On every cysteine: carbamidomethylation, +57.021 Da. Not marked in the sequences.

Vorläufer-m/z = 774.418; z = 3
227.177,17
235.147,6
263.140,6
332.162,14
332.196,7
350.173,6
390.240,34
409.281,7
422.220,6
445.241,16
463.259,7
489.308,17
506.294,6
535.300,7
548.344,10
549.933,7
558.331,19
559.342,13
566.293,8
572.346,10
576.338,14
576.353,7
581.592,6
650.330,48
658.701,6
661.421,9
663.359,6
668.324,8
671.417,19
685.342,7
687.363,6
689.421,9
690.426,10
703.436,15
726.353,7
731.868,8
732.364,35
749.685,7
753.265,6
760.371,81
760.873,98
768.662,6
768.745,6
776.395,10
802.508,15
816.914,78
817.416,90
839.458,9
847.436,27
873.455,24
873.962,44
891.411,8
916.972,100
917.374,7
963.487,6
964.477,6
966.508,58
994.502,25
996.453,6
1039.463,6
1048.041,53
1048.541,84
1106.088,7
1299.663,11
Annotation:
| m/z | ion |
|---|---|
| 847.436 | y7 |
| 994.502 | y8 |
| 1299.663 | y11 |
| 650.330 | y11^2+ |
| 731.868 | y12^2+ |
| 760.371 | y13^2+ |
| 816.914 | y14^2+ |
| 873.455 | y15^2+ |
| 916.972 | y16^2+ |
| 966.508 | y17^2+ |
| 1048.041 | y18^2+ |
| 227.177 | b2 |
| 390.240 | b3 |
| 489.308 | b4 |
| 576.338 | b5 |
| 689.421 | b6 |
| 802.508 | b7 |
| 558.331 | b5-H2O |
| 671.417 | b6-H2O |
| 548.344 | a5 |
| 768.745 | p-NH3^3+ |
| 263.140 | int. YV |
| 332.162 | int. YPA |
| 350.173 | int. YVS |
| 463.259 | int. LYVS |
| 760.873 | y13^2+ M+1 |
| 817.416 | y14^2+ M+1 |
| 873.962 | y15^2+ M+1 |
| 1048.541 | y18^2+ M+1 |
Best match: LLYVSLLGYPAHFGQLECLK (confidence 99%)
Modified residues: only the fixed ones
Formula: C110H169N25O28S
Calculated monoisotopic mass: 2320.2290 Da
Bonds covered: 10 of 19
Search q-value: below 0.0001
Observed mass: 2320.232 Da
Stretches of unproven order: P10-H12, G14-K20

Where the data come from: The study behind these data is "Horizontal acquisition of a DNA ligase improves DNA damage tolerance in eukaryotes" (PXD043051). The sample analysed here came from Adineta vaga. Recorded for this sample: material: whole animal soluble protein extract. Proteolysis: trypsin. Data were collected on timsTOF Pro.